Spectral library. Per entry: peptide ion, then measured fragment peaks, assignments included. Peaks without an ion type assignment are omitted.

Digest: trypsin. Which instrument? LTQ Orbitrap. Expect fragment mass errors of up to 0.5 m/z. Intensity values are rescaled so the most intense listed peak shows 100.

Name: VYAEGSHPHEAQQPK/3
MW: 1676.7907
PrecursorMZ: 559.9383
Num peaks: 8
235.04 6 a2
262.97 5 b2
467.98 4 y8^2+
472.70 4 y13^3+
608.54 15 y11^2+
673.00 9 y12^2+
708.50 100 y13^2+
790.00 9 y14^2+
Assignment confidence: very high, 99%